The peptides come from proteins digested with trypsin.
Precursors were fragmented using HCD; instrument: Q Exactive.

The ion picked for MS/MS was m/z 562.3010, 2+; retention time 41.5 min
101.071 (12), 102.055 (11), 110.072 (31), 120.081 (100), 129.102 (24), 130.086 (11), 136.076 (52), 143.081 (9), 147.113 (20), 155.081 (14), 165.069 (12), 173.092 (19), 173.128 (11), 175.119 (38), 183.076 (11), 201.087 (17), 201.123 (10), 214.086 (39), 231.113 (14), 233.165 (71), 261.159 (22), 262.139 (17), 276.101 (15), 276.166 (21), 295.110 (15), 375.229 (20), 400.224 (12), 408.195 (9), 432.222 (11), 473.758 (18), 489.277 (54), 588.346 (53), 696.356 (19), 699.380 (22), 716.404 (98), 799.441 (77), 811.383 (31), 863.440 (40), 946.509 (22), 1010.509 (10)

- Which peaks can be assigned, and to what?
  y(1) 175.119
y(2) 276.166
y(4) 489.277
y(5) 588.346
y(6) 716.404
y(7) 863.440
y(7)++ 432.222
y(8) 1010.509
b(2) 261.159
b(3) 408.195
y(6)-NH3 699.380
y(7)-CH4SO 799.441
y(7)-CH4SO++ 400.224
y(8)-CH4SO 946.509
a(2) 233.165
int(VT-CO) 173.128
int(VT) 201.123
int(M[Oxidation]Q) 276.101
int(FM[Oxidation]) 295.110
imm Q 101.071
imm F 120.081

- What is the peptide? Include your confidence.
  IFM[Oxidation]QVNVTR
Reliability: very high, 99%